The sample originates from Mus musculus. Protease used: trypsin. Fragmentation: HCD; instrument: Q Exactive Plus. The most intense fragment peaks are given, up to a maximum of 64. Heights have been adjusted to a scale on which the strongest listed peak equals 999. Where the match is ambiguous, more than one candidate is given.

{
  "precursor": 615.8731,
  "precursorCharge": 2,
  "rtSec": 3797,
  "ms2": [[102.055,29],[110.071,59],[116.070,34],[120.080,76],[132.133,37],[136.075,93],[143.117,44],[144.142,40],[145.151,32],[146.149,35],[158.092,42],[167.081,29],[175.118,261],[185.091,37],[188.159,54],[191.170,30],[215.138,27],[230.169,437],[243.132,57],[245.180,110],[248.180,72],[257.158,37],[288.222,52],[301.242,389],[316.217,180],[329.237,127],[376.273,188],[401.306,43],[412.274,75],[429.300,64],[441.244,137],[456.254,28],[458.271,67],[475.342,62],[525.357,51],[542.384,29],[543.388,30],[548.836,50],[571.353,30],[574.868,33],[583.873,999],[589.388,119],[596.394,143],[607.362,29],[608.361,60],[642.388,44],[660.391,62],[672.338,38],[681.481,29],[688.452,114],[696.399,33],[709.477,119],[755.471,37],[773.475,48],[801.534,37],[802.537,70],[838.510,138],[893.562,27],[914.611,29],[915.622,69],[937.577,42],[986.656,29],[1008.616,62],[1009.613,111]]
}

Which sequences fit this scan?
[TMT6plex]-VM[Oxidation]LALPSVR - 0.99

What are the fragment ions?
158.09 y1-NH3, 175.12 y1, 230.17 intact tag, 257.16 y2-NH3, 301.24 a1, 329.24 b1, 412.27 b2-CH4SO, 441.24 y4-NH3, 458.27 y4, 525.36 b3-CH4SO, 571.35 y5, 583.87 precursor-CH4SO²⁺, 596.39 b4-CH4SO, 607.36 precursor-NH3²⁺, 642.39 y6, 660.39 b4, 709.48 b5-CH4SO, 755.47 y7, 773.48 b5, 838.51 y8-CH4SO, 893.56 b7-CH4SO